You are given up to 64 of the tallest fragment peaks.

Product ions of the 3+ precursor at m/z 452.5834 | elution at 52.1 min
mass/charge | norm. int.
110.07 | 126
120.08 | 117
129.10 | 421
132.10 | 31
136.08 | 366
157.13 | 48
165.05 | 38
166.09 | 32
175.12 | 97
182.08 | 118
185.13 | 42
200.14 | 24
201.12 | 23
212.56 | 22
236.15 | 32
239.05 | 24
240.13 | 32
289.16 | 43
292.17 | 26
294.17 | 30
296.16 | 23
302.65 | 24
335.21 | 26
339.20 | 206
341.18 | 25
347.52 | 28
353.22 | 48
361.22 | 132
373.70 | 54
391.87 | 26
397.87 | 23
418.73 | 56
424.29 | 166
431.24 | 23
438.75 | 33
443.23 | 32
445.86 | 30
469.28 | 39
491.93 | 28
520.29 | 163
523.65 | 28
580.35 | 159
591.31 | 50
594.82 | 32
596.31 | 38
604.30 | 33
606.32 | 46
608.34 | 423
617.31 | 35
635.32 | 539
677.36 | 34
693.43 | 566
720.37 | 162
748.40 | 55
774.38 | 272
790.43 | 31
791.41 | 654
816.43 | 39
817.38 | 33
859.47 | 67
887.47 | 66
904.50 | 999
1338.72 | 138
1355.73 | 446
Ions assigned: {"175.12": "y1+ +R", "520.29": "y4+ +TIM", "635.32": "y5+ +D", "748.40": "y6+ +I", "443.23": "y7++ +H", "236.15": "b3++ +KRW", "608.34": "b4+ +H", "361.22": "b5++ +I", "418.73": "b6++ +D", "591.31": "b9++ +TIM", "617.31": "y5-H2O+", "296.16": "b4-NH3++", "580.35": "a4+", "1355.73": "precursor+", "110.07": "H immonium"}
Proposed peptides:
1. KRWHIDTIMR 0.99
Mods: none
Chemical formula: C60H98N20O14S
Monoisotopic mass: 1354.7292 Da
Mass error: -0.6 ppm
Share of listed intensity explained: 30%
From protein: AP-1 complex subunit gamma-1 (AP1G1, O43747)
Organism: Homo sapiens
Measured neutral mass: 1354.728 Da

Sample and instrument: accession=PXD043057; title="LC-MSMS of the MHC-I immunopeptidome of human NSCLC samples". Organism of origin: Homo sapiens. Experimental condition: material: lung tumor tissue; clinical group: non-small cell lung carcinoma; extract: MHC class I immunoprecipitation (W6/32), eluted peptides. Was there a digestion step? No, the peptides were measured without protease treatment. Note that the instrument was orbitrap.